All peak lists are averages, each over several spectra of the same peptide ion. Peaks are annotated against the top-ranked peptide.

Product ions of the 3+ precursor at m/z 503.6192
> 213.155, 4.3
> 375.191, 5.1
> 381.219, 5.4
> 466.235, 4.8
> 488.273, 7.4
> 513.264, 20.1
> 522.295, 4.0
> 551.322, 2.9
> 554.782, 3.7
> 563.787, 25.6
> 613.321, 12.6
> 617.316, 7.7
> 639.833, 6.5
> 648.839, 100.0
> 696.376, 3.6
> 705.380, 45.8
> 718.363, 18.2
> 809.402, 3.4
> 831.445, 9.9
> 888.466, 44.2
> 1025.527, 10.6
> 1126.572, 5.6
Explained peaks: y3 +AER 375.191, y4 +I 488.273, y5 +E 617.316, y6 +T 718.363, y7 +L 831.445, y8 +G 888.466, y9 +H 1025.527, y9 2+ 513.264, y10 +T 1126.572, y10 2+ 563.787, y11 2+ +V 613.321, y12 2+ +A 648.839, y13 2+ +L 705.380, b2 +VL 213.155, y10-H2O 2+ 554.782, y12-H2O 2+ 639.833, y13-H2O 2+ 696.376
Proposed peptide: VLAVTHGLTEIAER
Estimated confidence: 99%
Runners-up: none close
Mods: none; Calculated monoisotopic mass: 1507.8358 Da

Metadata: Sample from Zea mays. These are CID spectra.